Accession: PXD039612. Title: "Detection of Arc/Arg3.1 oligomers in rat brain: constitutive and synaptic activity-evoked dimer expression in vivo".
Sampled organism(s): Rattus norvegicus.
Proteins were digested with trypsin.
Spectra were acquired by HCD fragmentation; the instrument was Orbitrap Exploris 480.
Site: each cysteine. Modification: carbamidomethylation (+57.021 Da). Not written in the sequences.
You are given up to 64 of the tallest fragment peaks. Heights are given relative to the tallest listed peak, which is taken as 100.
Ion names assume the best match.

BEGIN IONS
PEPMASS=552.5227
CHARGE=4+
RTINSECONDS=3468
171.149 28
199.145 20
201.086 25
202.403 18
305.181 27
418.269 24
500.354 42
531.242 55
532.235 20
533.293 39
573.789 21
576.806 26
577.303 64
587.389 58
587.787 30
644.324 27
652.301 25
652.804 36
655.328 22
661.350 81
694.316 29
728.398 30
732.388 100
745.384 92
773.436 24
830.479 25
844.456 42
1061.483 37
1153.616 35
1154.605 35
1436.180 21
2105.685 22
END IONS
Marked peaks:
| m/z | ion |
|---|---|
| 305.181 | y3 +ASK |
| 418.269 | y4 +L |
| 533.293 | y5 +D |
| 661.350 | y6 +Q |
| 732.388 | y7 +A |
| 655.328 | b5 |
| 1061.483 | b8 +QYD |
| 531.242 | b8++ |
| 587.787 | b9++ +L |
| 652.301 | b10++ +E |
| 644.324 | y6-NH3 |
| 694.316 | b11-NH3++ |
| 652.804 | b10++ 13C |
Putative peptide: KHELM[+15.9949]QYDLETAAQDLASK
Reliability: almost certain
Mods: oxidation on M5
Backbone bonds with an ion: 9 of 18
Observed mass: 2206.062 Da